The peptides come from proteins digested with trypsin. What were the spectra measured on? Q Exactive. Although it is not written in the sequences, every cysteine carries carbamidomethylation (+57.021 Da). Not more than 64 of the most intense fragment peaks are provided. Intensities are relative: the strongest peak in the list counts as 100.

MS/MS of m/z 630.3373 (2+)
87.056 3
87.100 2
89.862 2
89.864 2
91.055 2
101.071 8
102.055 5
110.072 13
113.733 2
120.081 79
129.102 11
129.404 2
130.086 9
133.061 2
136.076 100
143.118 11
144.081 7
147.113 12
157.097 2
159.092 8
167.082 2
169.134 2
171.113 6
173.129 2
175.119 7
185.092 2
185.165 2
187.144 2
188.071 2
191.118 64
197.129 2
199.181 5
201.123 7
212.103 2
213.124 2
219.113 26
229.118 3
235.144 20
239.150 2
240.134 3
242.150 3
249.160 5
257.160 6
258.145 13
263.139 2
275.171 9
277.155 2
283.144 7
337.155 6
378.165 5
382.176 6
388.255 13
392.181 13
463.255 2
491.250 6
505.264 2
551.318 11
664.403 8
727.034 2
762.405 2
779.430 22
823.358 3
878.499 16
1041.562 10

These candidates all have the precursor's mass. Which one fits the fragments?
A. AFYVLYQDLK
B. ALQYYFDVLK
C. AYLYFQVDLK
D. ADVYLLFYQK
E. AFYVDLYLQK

Option E: AFYVDLYLQK.

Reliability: 0.99
Ions assigned: 101.071 (immonium Q); 120.081 (immonium F); 129.102 (y1-H2O); 130.086 (y1-NH3); 136.076 (immonium Y); 147.113 (y1); 191.118 (a2); 201.123 (internal-DL-CO); 219.113 (b2); 229.118 (internal-DL); 235.144 (internal-YV-CO); 242.150 (internal-LQ); 249.160 (internal-LY-CO); 257.160 (y2-H2O); 258.145 (y2-NH3); 263.139 (internal-YV); 275.171 (y2); 277.155 (internal-LY); 378.165 (internal-YVD); 382.176 (b3); 388.255 (y3); 392.181 (internal-DLY); 491.250 (internal-YVDL); 505.264 (internal-DLYL); 551.318 (y4); 664.403 (y5); 762.405 (y6-NH3); 779.430 (y6); 878.499 (y7); 1041.562 (y8)